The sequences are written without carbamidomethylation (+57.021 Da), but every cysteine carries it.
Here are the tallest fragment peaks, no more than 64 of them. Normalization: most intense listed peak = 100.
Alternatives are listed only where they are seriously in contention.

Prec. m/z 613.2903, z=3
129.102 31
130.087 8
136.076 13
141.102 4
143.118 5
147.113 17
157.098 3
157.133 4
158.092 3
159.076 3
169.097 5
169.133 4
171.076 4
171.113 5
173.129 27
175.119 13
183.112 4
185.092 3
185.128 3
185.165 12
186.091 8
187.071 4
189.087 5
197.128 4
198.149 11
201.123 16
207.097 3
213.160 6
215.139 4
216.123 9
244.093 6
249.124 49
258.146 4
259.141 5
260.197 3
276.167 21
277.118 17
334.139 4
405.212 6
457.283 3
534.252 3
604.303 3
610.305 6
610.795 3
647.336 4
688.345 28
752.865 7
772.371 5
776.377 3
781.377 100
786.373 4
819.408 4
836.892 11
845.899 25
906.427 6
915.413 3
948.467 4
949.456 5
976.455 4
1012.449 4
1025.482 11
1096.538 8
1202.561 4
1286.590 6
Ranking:
1. FEGEGVSRAEELEETR, probability 0.99
Mods: none; Source protein: MYOsin heavy chain structural genes (myo-5, Q21000); Residues the ladder does not order: G5-V6, S7-R8, A9-E10
Assignments:
129.102	int(GV-CO)
157.098	int(GV)
158.092	y_1-NH3+
159.076	int(EG-CO)
175.119	y_1+
187.071	int(EG)
244.093	int(GEG)
249.124	a_2+
259.141	y_2-NH3+
276.167	y_2+
277.118	b_2+
334.139	b_3+
405.212	y_3+
534.252	y_4+
610.305	y_10++
647.336	y_5+
688.345	y_12++
752.865	y_13++
772.371	y_14-H2O++
776.377	y_6+
781.377	y_14++
836.892	y_15-H2O++
845.899	y_15++
976.455	y_8+
1202.561	y_10-NH3+

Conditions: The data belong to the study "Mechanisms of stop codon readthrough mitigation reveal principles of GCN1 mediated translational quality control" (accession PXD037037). The study covers Caenorhabditis elegans and Homo sapiens. Protease: trypsin. Acquisition: HCD on Q Exactive HF.